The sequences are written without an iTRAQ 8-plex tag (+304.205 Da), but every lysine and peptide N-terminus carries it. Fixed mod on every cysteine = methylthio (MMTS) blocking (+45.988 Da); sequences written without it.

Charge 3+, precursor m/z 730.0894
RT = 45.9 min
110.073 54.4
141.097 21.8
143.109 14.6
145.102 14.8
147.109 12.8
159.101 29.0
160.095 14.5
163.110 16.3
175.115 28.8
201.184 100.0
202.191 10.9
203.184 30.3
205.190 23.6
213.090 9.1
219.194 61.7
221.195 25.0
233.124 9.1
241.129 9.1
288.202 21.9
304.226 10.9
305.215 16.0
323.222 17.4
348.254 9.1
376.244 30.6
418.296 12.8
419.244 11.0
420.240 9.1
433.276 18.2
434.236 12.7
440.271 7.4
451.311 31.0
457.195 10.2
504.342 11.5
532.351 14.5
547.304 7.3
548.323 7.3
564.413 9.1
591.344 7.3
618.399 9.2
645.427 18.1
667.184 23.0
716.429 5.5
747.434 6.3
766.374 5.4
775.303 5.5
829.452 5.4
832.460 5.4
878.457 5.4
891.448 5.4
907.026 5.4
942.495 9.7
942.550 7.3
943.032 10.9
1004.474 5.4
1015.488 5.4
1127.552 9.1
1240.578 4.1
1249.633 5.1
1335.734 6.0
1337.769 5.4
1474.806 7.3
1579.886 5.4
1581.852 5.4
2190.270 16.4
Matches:
1. AGVLAHLEEERDLK - 99%
PTMs: only the fixed ones
Mass error: -0.4 ppm
Intensity explained: 22%
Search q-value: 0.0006
Order taken from the database: V3-L4, A5-H6, L7-E8, E9-D12
Assigned peaks:
imm H	110.073
y1+	451.311
b1+	376.244
b2+	433.276
b4+	645.427
a3+	504.342
a1+	348.254
y2+	564.413
y6++	547.304
b8++	548.323
y8+	1335.734
y13++	907.026

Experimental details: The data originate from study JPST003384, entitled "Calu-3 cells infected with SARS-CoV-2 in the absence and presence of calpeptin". Sample organism: Homo sapiens. Experimental condition: strain: Calu-3; material: cells. The protease here was trypsin. Recorded on TripleTOF 5600.